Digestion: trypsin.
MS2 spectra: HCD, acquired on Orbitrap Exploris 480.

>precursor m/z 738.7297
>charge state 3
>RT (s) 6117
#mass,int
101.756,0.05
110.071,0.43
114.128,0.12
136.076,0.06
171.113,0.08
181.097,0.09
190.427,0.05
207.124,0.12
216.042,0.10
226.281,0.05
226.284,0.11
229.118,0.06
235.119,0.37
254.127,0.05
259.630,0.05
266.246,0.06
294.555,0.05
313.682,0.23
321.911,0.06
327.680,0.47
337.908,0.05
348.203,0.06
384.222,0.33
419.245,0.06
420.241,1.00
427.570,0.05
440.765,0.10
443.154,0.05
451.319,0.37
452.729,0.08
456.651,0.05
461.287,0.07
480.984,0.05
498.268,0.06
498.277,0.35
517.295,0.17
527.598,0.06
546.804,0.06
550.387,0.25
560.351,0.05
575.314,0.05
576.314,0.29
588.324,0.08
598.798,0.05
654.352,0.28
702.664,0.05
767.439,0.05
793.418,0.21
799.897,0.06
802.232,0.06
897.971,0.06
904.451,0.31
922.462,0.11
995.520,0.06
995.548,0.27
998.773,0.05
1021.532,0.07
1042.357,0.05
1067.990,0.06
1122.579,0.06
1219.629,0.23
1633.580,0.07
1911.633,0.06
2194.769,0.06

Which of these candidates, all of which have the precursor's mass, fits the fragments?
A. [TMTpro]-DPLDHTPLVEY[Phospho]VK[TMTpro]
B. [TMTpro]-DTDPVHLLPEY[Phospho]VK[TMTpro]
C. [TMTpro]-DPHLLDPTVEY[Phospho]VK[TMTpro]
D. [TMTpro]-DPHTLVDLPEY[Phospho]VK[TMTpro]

The answer is C, [TMTpro]-DPHLLDPTVEY[Phospho]VK[TMTpro]. Match counts for b and y ions: 8 for A, 6 for B, 18 for C and 9 for D.

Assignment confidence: 99%
Ion assignments:
mz,ion
110.071,imm(H)
136.076,imm(Y)
207.124,int. PH-CO
216.042,imm(Y(ph))
229.118,int. LD
235.119,int. PH
327.680,b3++
348.203,int. PHL
384.222,b4++
420.241,b1+
440.765,b5++
451.319,y1+
452.729,y4-H2O++
461.287,int. PHLL
498.277,b6++
517.295,b2+
546.804,b7++
550.387,y2+
576.314,int. PHLLD
588.324,b8-H2O++
654.352,b3+
767.439,b4+
793.418,y3+
897.971,y12++
904.451,y4-H2O+
922.462,y4+
995.548,b6+
1021.532,y5+
1122.579,y6+
1219.629,y7+